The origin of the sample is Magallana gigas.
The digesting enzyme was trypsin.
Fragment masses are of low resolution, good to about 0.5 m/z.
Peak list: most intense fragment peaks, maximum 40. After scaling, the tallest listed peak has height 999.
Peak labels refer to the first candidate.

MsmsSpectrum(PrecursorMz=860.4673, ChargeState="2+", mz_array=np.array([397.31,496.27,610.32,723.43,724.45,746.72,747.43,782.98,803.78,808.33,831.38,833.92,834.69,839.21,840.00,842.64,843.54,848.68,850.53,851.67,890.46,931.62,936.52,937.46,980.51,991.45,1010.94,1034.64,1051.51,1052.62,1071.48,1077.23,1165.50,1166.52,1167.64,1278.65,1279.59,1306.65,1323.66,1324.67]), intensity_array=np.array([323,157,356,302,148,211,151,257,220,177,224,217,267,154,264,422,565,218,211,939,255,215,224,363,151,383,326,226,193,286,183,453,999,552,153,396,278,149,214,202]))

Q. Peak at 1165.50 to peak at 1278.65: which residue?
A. The distance between the peaks is 113.15, which fits the residue mass of leucine or isoleucine (L/I), 113.08.

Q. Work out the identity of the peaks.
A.
397.31 → y(3)
496.27 → y(4)
610.32 → y(5)
723.43 → y(6)
936.52 → y(8)
1051.51 → y(9)
1165.50 → y(10)
1278.65 → y(11)
1323.66 → b(12)
980.51 → b(9)-NH3
1306.65 → b(12)-NH3
851.67 → p-H2O++
724.45 → y(6) 13C
1166.52 → y(10) 13C
1279.59 → y(11) 13C
1324.67 → b(12) 13C

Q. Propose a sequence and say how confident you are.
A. INTLINDNVLNVSYK, 0.99